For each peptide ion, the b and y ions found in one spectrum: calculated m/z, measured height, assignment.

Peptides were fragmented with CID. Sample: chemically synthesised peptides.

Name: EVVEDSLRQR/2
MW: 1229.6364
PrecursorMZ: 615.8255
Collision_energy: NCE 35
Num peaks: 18
175.119 30 y1
229.118 130 b2
303.178 100 y2
328.187 60 b3
330.201 999 y5(2+)
387.714 320 y6(2+)
452.236 50 y7(2+)
457.229 20 b4
459.279 30 y3
501.770 150 y8(2+)
551.304 480 y9(2+)
572.363 80 y4
659.288 260 b6
774.422 40 y6
903.464 20 y7
928.473 80 b8
1002.533 20 y8
1056.532 120 b9

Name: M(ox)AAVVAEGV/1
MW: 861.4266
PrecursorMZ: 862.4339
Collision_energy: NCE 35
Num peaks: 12
290.117 30 b3
304.150 10 y3
375.187 10 y4
389.185 150 b4
474.256 100 y5
488.254 330 b5
559.291 330 b6
573.324 70 y6
644.361 60 y7
688.333 999 b7
715.398 30 y8
745.355 569 b8

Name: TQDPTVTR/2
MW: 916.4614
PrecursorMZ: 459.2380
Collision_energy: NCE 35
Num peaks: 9
230.114 430 b2
276.167 60 y2
345.140 360 b3
408.714 40 y7(2+)
442.193 60 b4
476.283 20 y4
573.336 529 y5
642.309 30 b6
688.362 999 y6

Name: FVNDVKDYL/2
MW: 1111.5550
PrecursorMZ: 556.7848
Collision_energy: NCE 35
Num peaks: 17
247.144 260 b2
295.165 40 y2
361.187 70 b3
410.192 20 y3
433.716 30 y7(2+)
476.214 110 b4
483.251 20 y8(2+)
491.237 110 b8(2+)
538.287 180 y4
575.282 100 b5
637.356 140 y5
703.377 20 b6
752.383 140 y6
818.404 80 b7
866.425 999 y7
965.494 30 y8
981.468 270 b8

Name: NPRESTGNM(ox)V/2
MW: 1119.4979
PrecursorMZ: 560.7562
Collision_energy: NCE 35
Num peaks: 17
265.122 162 y2
368.204 81 b3
379.165 81 y3
436.186 175 y4
455.208 67 y8(2+)
497.247 243 b4
502.217 999 b9(2+)
503.735 189 y9(2+)
537.234 526 y5
584.279 405 b5
624.266 67 y6
685.326 257 b6
742.348 81 b7
753.308 95 y7
856.391 310 b8
909.409 81 y8
1003.426 40 b9

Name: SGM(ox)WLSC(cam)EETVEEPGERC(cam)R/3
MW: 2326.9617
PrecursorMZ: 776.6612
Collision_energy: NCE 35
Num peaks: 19
292.096 30 b3
387.687 40 y6(2+)
452.209 20 y7(2+)
478.175 40 b4
516.730 20 y8(2+)
566.264 10 y9(2+)
591.260 120 b5
616.788 30 y10(2+)
677.315 20 y5
678.292 30 b6
681.309 40 y11(2+)
745.831 90 y12(2+)
838.322 10 b7
869.362 999 y14(2+)
903.410 10 y7
925.904 500 y15(2+)
967.365 10 b8
1018.944 569 y16(2+)
1092.461 20 y17(2+)

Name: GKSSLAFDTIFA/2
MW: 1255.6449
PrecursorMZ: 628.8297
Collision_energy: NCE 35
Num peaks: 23
186.124 10 b2
237.123 310 y2
346.192 10 b7(2+)
350.207 20 y3
360.188 20 b4
451.255 40 y4
454.230 10 b9(2+)
473.272 120 b5
510.772 90 b10(2+)
544.309 200 b6
566.282 190 y5
584.306 260 b11(2+)
600.319 120 y11(2+)
691.377 410 b7
713.350 130 y6
784.388 100 y7
806.404 80 b8
897.472 30 y8
907.452 70 b9
984.504 20 y9
1020.536 999 b10
1071.536 20 y10
1167.604 10 b11

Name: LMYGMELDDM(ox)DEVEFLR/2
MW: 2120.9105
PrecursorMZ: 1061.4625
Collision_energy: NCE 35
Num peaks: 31
408.195 20 b3
435.271 200 y3
465.217 30 b4
564.314 430 y4
596.257 40 b5
663.382 210 y5
699.316 20 y11(2+)
725.300 140 b6
792.425 160 y6
829.358 20 y13(2+)
838.384 150 b7
857.869 70 y14(2+)
907.452 250 y7
939.400 999 y15(2+)
953.411 180 b8
1004.920 70 y16(2+)
1054.487 20 y8
1169.514 310 y9
1215.473 80 b10
1284.541 809 y10
1330.500 80 b11
1397.625 589 y11
1459.543 70 b12
1526.668 300 y12
1558.611 240 b13
1657.708 70 y13
1687.654 100 b14
1714.730 160 y14
1834.722 50 b15
1877.793 30 y15
1947.806 90 b16

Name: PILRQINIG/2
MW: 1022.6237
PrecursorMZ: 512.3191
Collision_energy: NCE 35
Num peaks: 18
189.123 40 y2
211.144 60 b2
303.166 30 y3
324.228 30 b3
361.240 70 b6(2+)
407.251 20 y7(2+)
416.250 20 y4
418.261 999 b7(2+)
463.793 20 y8(2+)
474.803 549 b8(2+)
480.329 100 b4
544.309 20 y5
608.388 50 b5
700.410 70 y6
721.472 230 b6
813.494 170 y7
835.515 340 b7
926.578 10 y8

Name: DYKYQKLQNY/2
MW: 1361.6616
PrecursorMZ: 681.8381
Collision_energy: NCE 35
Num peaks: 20
279.098 90 b2
296.124 120 y2
407.193 120 b3
424.183 60 y3
470.250 20 b7(2+)
478.745 10 y7(2+)
534.280 320 b8(2+)
537.267 70 y4
542.793 789 y8(2+)
570.256 270 b4
591.301 150 b9(2+)
624.325 999 y9(2+)
665.362 270 y5
698.314 210 b5
793.420 310 y6
826.409 150 b6
939.493 330 b7
956.484 929 y7
1067.552 340 b8
1084.579 80 y8

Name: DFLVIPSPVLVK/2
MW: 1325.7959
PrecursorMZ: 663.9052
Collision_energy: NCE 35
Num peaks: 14
263.103 120 b2
376.187 340 b3
426.781 10 y8(2+)
475.255 559 b4
476.315 140 y9(2+)
532.858 50 y10(2+)
588.339 639 b5
642.419 20 y6
685.392 10 b6
739.471 999 y7
852.555 689 y8
951.624 200 y9
1064.708 20 y10
1180.698 40 b11

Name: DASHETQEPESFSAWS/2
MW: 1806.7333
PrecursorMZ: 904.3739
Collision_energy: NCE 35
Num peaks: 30
292.129 50 y2
363.166 10 y3
411.162 20 b4
450.198 60 y4
540.205 50 b5
562.728 30 b10(2+)
597.267 90 y5
606.244 20 b11(2+)
641.253 90 b6
679.778 20 b12(2+)
684.299 120 y6
723.294 40 b13(2+)
758.813 160 b14(2+)
767.826 20 y13(2+)
769.311 220 b7
811.342 70 y14(2+)
813.341 30 y7
846.860 120 y15(2+)
851.853 999 b15(2+)
898.354 20 b8
910.394 50 y8
995.406 30 b9
1039.437 120 y9
1124.449 130 b10
1167.495 30 y10
1211.481 70 b11
1268.543 30 y11
1358.550 200 b12
1445.582 90 b13
1516.619 250 b14